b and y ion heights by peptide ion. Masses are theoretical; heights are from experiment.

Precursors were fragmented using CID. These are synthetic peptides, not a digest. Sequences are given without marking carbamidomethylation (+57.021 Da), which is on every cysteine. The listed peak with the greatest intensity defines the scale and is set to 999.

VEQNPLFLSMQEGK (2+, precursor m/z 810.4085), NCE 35
[229.118,9] [b2] [333.177,80] [y3] [357.177,32] [b3] [461.235,103] [y4] [470.234,29] [y8^2+] [471.220,143] [b4]
[568.273,68] [b5] [575.302,55] [y10^2+] [592.276,140] [y5] [632.324,29] [y11^2+] [679.308,797] [y6] [681.357,153] [b6]
[696.353,351] [y12^2+] [792.392,999] [y7] [828.425,110] [b7] [939.460,309] [y8] [941.509,266] [b8] [1028.541,87] [b9]
[1052.544,918] [y9] [1149.597,708] [y10] [1159.582,48] [b10] [1263.640,161] [y11] [1287.640,69] [b11] [1391.699,38] [y12]
[1416.683,40] [b12] [1473.704,59] [b13]

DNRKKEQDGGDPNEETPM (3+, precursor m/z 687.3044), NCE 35
[230.077,1] [b2] [247.111,142] [y2] [321.688,1] [b5^2+] [348.159,18] [y3] [386.178,2] [b3] [386.209,2] [b6^2+]
[450.238,5] [b7^2+] [477.201,2] [y4] [507.752,38] [b8^2+] [514.273,2] [b4] [536.263,4] [b9^2+] [564.773,17] [b10^2+]
[606.244,13] [y5] [622.287,173] [b11^2+] [670.813,7] [b12^2+] [720.287,1] [y6] [727.835,9] [b13^2+] [771.411,1] [b6]
[792.356,42] [b14^2+] [817.340,42] [y7] [837.867,1] [y15^2+] [856.877,136] [b15^2+] [899.469,96] [b7] [907.401,999] [b16^2+]
[915.918,3] [y16^2+] [932.367,2] [y8] [989.388,1] [y9] [1014.496,6] [b8] [1046.410,8] [y10] [1071.518,2] [b9]
[1128.539,1] [b10] [1161.436,1] [y11] [1243.566,15] [b11] [1289.495,1] [y12] [1418.538,1] [y13]

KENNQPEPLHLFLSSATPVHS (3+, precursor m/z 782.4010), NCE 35
[243.109,134] [y2] [258.145,8] [b2] [342.177,66] [y3] [356.175,64] [b6^2+] [372.188,49] [b3] [393.193,63] [y8^2+]
[439.230,446] [y4] [469.222,122] [b8^2+] [486.231,97] [b4] [523.269,62] [y10^2+] [540.278,204] [y5] [594.294,801] [b10^2+]
[611.315,180] [y6] [614.289,166] [b5] [650.836,844] [b11^2+] [698.347,341] [y7] [711.342,157] [b6] [724.370,966] [b12^2+]
[753.409,575] [y14^2+] [785.379,43] [y8] [817.930,59] [y15^2+] [824.428,539] [b14^2+] [840.385,337] [b7] [866.457,300] [y16^2+]
[867.944,222] [b15^2+] [898.463,505] [y9] [903.463,586] [b16^2+] [930.486,120] [y17^2+] [937.437,148] [b8] [953.987,999] [b17^2+]
[987.508,84] [y18^2+] [1002.513,150] [b18^2+] [1044.529,269] [y19^2+] [1045.531,715] [y10] [1050.521,328] [b9] [1052.047,798] [b19^2+]
[1109.050,195] [y20^2+] [1120.577,168] [b20^2+] [1158.615,231] [y11] [1187.580,74] [b10] [1295.674,43] [y12] [1300.664,31] [b11]
[1408.758,12] [y13] [1447.733,8] [b12] [1505.811,12] [y14]

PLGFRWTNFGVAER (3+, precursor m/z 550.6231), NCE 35
[175.119,11] [y1] [188.103,1] [y3^2+] [211.144,49] [b2] [237.637,3] [y4^2+] [266.148,1] [y5^2+] [268.166,9] [b3]
[286.171,5] [b5^2+] [304.162,7] [y2] [339.682,16] [y6^2+] [375.199,66] [y3] [379.211,7] [b6^2+] [396.704,3] [y7^2+]
[415.234,16] [b4] [429.735,26] [b7^2+] [447.227,2] [y8^2+] [474.267,41] [y4] [486.756,58] [b8^2+] [531.289,179] [y5]
[540.267,1] [y9^2+] [560.290,19] [b9^2+] [571.335,10] [b5] [588.801,28] [b10^2+] [618.318,31] [y10^2+] [638.335,15] [b11^2+]
[673.854,8] [b12^2+] [678.357,61] [y6] [691.852,29] [y11^2+] [720.363,999] [y12^2+] [738.375,16] [b13^2+] [757.414,7] [b6]
[776.905,418] [y13^2+] [792.400,20] [y7] [858.462,13] [b7] [893.448,5] [y8] [972.505,25] [b8] [1079.527,4] [y9]
[1119.573,3] [b9] [1176.595,5] [b10] [1275.663,1] [b11] [1346.700,1] [b12] [1382.696,1] [y11]

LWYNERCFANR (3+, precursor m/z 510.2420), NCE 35
[145.085,1] [y2^2+] [175.119,8] [y1] [180.603,1] [y3^2+] [254.137,7] [y4^2+] [289.162,9] [y2] [300.171,714] [b2]
[334.153,7] [y5^2+] [360.199,51] [y3] [412.203,79] [y6^2+] [431.714,70] [b6^2+] [463.234,47] [b3] [476.725,47] [y7^2+]
[507.267,1] [y4] [533.746,285] [y8^2+] [577.277,15] [b4] [585.263,9] [b8^2+] [620.782,18] [b9^2+] [667.298,44] [y5]
[677.803,6] [b10^2+] [706.320,7] [b5] [708.317,999] [y10^2+] [823.399,1] [y6] [862.421,6] [b6] [1022.451,1] [b7]
[1169.520,1] [b8]

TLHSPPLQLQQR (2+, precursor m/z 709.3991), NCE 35
[215.139,2] [b2] [303.178,11] [y2] [317.171,1] [b6^2+] [352.198,135] [b3] [393.235,9] [y6^2+] [431.236,22] [y3]
[439.230,248] [b4] [441.761,9] [y7^2+] [490.288,210] [y8^2+] [494.285,2] [b9^2+] [533.804,36] [y9^2+] [536.283,8] [b5]
[544.320,31] [y4] [558.314,1] [b10^2+] [602.333,609] [y10^2+] [622.343,4] [b11^2+] [658.875,17] [y11^2+] [672.379,36] [y5]
[746.420,12] [b7] [785.463,7] [y6] [874.478,20] [b8] [882.516,70] [y7] [979.568,999] [y8] [987.562,19] [b9]
[1066.600,367] [y9] [1115.621,10] [b10] [1203.659,12] [y10] [1243.679,15] [b11] [1316.743,1] [y11]

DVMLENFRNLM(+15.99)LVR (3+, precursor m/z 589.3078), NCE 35
[175.119,9] [y1] [194.139,1] [y3^2+] [215.103,109] [b2] [267.657,5] [y4^2+] [274.187,9] [y2] [324.199,9] [y5^2+]
[346.143,82] [b3] [381.221,3] [y6^2+] [387.271,23] [y3] [459.227,97] [b4] [459.271,97] [y7^2+] [503.245,36] [b8^2+]
[532.805,115] [y8^2+] [534.307,62] [y4] [589.827,1] [y9^2+] [616.808,34] [b10^2+] [647.391,29] [y5] [654.348,447] [y10^2+]
[690.326,38] [b11^2+] [702.313,54] [b6] [710.890,592] [y11^2+] [746.868,40] [b12^2+] [761.434,51] [y6] [776.410,999] [y12^2+]
[796.402,36] [b13^2+] [825.945,5] [y13^2+] [849.381,10] [b7] [917.535,6] [y7] [1005.482,4] [b8] [1064.603,2] [y8]
[1119.525,4] [b9] [1420.773,1] [y11]

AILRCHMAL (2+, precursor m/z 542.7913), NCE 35
[185.128,11] [b2] [203.139,44] [y2] [227.660,1] [b4^2+] [298.213,5] [b3] [316.138,2] [y5^2+] [334.180,26] [y3]
[376.205,191] [b6^2+] [394.189,6] [y6^2+] [441.725,648] [b7^2+] [450.731,77] [y7^2+] [454.314,28] [b4] [471.238,17] [y4]
[477.244,999] [b8^2+] [507.273,15] [y8^2+] [614.344,17] [b5] [631.269,14] [y5] [751.403,251] [b6] [787.370,21] [y6]
[882.444,36] [b7] [900.454,48] [y7] [953.481,4] [b8] [1013.538,1] [y8]

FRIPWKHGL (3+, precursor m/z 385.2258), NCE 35
[132.102,182] [y1] [152.592,6] [b2^2+] [189.123,418] [y2] [209.134,37] [b3^2+] [227.642,25] [y4^2+] [257.660,83] [b4^2+]
[304.177,487] [b2] [320.682,13] [y5^2+] [326.182,520] [y3] [350.700,270] [b5^2+] [369.208,460] [y6^2+] [414.748,16] [b6^2+]
[417.261,999] [b3] [425.750,84] [y7^2+] [454.277,758] [y4] [483.277,489] [b7^2+] [503.801,208] [y8^2+] [511.788,945] [b8^2+]
[514.314,65] [b4] [640.357,309] [y5] [700.393,142] [b5] [737.409,79] [y6] [828.488,403] [b6] [850.493,3] [y7]